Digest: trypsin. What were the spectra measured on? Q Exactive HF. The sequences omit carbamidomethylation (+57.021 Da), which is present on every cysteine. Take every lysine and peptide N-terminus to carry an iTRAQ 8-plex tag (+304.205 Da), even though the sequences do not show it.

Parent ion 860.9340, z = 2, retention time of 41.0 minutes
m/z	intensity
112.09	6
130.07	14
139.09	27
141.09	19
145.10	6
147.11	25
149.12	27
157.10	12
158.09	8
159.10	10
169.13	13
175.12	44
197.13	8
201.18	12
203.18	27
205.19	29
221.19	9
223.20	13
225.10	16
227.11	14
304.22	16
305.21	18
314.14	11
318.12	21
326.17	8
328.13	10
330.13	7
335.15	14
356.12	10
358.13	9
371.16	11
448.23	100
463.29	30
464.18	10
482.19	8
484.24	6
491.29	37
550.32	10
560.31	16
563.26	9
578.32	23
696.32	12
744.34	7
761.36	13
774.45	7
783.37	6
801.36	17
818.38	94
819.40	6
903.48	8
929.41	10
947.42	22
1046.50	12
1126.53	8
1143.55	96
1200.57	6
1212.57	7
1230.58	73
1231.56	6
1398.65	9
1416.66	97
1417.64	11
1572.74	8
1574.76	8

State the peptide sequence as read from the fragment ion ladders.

From precursor m/z 860.9340 and charge 2+, the neutral mass comes to 1719.853 Da.

The y series goes from the C-terminus, and its starting value is water plus a proton (19.018):
y1 175.12: +156.10 = R
y2 335.15: +160.03 = C(+57.02)
y3 448.23: +113.08 = L/I
y4 563.26: +115.03 = D
y6 761.36: +198.10 = possibly P + T
y7 818.38: +57.02 = G
y8 947.42: +129.04 = E
y9 1046.50: +99.08 = V
y10 1143.55: +97.05 = P
y11 1230.58: +87.03 = S
Remainder from the last y ion to MH+: 490.28 = W with the terminal +304.21

Starting from a proton (1.007), the b series reads from the N-terminus:
b1 491.29: +490.28 = W with the terminal +304.21
b2 578.32: +87.03 = S
b4 774.45: +196.13 = possibly P + V
b5 903.48: +129.03 = E

Reading, N- to C-terminus: WSPVEG[198.10]DLCR (unresolved stretches are given as masses). I and L are not distinguished.

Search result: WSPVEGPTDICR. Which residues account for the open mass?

PT accounts for the 198.10 gap (calc. 198.100).
The peptide's calculated mass is 1719.856 Da.

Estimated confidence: 99%
Assignments: 112.09 is Imm-R-NH3, 158.09 is y1-NH3, 169.13 is internal PV-CO, 175.12 is y1, 197.13 is internal PV, 314.14 is internal PTD, 318.12 is y2-NH3, 335.15 is y2, 371.16 is internal GPTD, 448.23 is y3, 463.29 is a1, 491.29 is b1, 550.32 is a2, 560.31 is b2-H2O, 563.26 is y4, 578.32 is b2, 744.34 is y6-NH3, 761.36 is y6, 774.45 is b4, 801.36 is y7-NH3, 818.38 is y7, 903.48 is b5, 929.41 is y8-H2O, 947.42 is y8, 1046.50 is y9, 1126.53 is y10-NH3, 1143.55 is y10, 1212.57 is y11-H2O, 1230.58 is y11